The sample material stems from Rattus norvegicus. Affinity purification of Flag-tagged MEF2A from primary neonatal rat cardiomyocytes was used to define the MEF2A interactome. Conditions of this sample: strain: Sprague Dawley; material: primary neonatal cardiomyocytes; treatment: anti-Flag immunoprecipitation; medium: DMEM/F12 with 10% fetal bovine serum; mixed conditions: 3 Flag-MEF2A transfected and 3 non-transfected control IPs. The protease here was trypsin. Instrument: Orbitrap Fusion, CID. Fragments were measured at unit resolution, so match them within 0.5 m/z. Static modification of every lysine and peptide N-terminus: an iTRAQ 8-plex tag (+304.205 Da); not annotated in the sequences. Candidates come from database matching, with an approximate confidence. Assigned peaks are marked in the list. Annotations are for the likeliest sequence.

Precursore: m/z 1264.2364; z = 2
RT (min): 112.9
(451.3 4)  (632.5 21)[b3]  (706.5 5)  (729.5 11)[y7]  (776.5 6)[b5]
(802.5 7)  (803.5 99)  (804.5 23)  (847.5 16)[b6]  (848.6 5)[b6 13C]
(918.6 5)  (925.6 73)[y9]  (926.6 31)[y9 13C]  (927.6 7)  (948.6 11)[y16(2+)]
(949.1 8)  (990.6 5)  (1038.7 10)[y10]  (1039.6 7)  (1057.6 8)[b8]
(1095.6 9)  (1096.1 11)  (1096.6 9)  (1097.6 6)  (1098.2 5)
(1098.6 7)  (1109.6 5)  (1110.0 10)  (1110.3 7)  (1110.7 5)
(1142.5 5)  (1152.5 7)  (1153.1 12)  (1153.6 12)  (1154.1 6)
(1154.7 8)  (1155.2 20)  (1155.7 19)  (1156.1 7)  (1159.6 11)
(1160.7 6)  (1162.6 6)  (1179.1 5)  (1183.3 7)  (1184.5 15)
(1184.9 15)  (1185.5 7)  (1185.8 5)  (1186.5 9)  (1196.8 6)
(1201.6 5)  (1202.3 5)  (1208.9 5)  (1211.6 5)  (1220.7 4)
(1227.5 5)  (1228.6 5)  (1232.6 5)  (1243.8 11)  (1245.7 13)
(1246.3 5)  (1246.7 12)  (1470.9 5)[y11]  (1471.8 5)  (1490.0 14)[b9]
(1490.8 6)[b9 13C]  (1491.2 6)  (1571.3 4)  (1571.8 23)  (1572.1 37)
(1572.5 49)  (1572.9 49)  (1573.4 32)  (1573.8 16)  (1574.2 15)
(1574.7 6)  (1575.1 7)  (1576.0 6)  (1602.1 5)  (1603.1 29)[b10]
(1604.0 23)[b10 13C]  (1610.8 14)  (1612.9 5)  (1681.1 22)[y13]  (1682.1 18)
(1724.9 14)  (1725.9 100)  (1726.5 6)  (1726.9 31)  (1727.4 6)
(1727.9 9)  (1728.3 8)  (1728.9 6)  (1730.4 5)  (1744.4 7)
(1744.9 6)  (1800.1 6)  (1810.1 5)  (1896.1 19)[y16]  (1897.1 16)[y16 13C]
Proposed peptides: {"VLDSGAPIKIPVGPETLGR": "90%"}
Modifications: only the fixed ones
Formula: C100[13C]14H195N29[15N]2O32
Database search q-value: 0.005
Precursor neutral mass: 2526.458 Da